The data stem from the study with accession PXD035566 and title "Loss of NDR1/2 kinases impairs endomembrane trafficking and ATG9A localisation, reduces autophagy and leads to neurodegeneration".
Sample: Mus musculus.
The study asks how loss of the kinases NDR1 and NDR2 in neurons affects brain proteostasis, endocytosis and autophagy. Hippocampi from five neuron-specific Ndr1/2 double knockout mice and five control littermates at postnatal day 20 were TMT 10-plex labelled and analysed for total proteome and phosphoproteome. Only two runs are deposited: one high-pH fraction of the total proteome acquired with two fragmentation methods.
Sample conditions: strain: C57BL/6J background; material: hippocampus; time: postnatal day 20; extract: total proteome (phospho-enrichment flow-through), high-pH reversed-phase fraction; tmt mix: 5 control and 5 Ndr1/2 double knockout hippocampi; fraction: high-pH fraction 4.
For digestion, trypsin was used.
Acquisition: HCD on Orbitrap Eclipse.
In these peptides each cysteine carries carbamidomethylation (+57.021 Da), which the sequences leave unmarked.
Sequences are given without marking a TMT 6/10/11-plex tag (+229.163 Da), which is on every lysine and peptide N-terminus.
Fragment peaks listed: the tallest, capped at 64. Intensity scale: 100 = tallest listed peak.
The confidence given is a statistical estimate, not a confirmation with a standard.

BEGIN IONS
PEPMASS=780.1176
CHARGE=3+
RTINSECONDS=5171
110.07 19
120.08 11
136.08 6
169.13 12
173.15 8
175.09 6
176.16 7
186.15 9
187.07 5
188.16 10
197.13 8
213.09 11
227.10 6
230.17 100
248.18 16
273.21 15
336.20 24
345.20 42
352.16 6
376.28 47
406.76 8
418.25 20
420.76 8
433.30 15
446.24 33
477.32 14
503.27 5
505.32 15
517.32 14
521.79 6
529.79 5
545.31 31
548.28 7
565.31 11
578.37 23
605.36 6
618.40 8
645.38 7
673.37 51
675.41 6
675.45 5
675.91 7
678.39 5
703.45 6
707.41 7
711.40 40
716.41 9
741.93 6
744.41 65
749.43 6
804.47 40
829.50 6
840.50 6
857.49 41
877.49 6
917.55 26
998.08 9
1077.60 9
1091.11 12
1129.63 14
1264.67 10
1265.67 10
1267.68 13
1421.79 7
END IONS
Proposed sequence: DTVQALPVRPDLPETTK (confidence 0.99)
Formula: C98[13C]8H178N24[15N]2O32; Theoretical neutral mass: 2337.3310 Da; Error: +0.0 ppm; Matched intensity: 68%; Protein match: Formin-2 (Fmn2, Q9JL04); Residues: 248-264; Measured neutral mass: 2337.331 Da; Order taken from the database: P7-R9, P10-D11
Assignments:
- internal-PV-CO, 169.13
- internal-PV, 197.13
- internal-PD, 213.09
- internal-PE, 227.10
- intact tag, 230.17
- b1, 345.20
- y1, 376.28
- a2, 418.25
- b2, 446.24
- y2, 477.32
- a3, 517.32
- b3, 545.31
- internal-PVRPD, 565.31
- y3, 578.37
- b9++, 605.36
- b10-NH3++, 645.38
- b4, 673.37
- internal-PVRPDL, 678.39
- y4, 707.41
- b11++, 711.40
- a5, 716.41
- b5, 744.41
- y5, 804.47
- a6, 829.50
- b6, 857.49
- y6, 917.55
- y8, 1129.63
- b11, 1421.79